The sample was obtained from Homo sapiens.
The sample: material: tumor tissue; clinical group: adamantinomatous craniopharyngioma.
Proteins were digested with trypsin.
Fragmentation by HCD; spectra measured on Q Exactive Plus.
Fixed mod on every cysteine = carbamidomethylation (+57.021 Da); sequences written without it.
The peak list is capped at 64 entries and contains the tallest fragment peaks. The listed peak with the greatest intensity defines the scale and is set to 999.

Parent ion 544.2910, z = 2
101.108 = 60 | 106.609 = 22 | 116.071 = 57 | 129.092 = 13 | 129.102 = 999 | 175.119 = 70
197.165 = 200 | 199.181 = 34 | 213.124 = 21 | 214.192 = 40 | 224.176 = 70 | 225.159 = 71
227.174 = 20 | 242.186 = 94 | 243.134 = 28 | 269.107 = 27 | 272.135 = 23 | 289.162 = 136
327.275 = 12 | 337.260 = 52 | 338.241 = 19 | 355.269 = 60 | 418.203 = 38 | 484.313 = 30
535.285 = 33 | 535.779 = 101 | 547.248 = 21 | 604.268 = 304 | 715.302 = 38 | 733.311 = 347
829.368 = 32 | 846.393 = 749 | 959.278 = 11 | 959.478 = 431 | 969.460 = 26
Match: KLLEGEENR (0.99)
Modifications: none
Precursor error: +0.5 ppm
Share of listed intensity explained: 68%
Bond coverage: 8 of 8
Organism: Homo sapiens
Matched peaks: 175.12 [y1], 289.16 [y2], 418.20 [y3], 547.25 [y4], 604.27 [y5], 733.31 [y6], 846.39 [y7], 959.48 [y8], 242.19 [b2], 355.27 [b3], 484.31 [b4], 272.14 [y2-NH3], 715.30 [y6-H2O], 829.37 [y7-NH3], 224.18 [b2-H2O], 225.16 [b2-NH3], 337.26 [b3-H2O], 338.24 [b3-NH3], 101.11 [a1], 214.19 [a2], 327.28 [a3], 535.29 [p-H2O 2+], 535.78 [p-NH3 2+], 199.18 [int(LL-CO)], 227.17 [int(LL)], 243.13 [int(LE)]